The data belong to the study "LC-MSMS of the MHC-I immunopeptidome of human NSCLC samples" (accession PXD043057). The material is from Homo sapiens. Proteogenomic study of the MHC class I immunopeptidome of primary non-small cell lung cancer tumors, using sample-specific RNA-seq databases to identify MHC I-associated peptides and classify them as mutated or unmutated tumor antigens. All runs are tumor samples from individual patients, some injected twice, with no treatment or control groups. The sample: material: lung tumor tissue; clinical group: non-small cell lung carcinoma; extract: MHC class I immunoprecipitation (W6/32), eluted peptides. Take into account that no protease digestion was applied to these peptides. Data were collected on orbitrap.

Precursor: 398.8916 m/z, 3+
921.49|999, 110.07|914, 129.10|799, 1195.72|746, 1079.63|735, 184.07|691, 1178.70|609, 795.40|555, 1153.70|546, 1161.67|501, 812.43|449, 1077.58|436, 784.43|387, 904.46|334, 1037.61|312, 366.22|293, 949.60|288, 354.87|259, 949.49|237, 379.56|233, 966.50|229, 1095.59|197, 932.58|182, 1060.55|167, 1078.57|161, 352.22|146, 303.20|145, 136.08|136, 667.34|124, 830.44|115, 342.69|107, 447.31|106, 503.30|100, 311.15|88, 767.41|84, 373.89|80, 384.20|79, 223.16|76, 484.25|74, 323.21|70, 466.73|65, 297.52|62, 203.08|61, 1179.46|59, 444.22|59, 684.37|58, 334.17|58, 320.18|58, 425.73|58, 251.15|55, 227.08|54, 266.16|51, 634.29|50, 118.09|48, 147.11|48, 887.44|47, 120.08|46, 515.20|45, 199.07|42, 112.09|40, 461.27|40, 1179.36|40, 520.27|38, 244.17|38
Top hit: HRRAYQHKV 0.99
Precursor error: -0.0 ppm; Bonds covered: 4 of 8; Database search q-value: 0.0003; Stretches of unproven order: H1-Y5
Fragment assignments: y1 at 118.09 | b5 at 684.37 | b5^2 at 342.69 | b6 at 812.43 | b7 at 949.49 | b8 at 1077.58 | b4-H2O at 503.30 | b5-NH3 at 667.34 | b5-NH3^2 at 334.17 | b6-NH3 at 795.40 | b7-NH3^2 at 466.73 | b8-NH3 at 1060.55 | a6 at 784.43 | a7 at 921.49 | immonium H at 110.07 | immonium R-NH3 at 112.09 | immonium Y at 136.08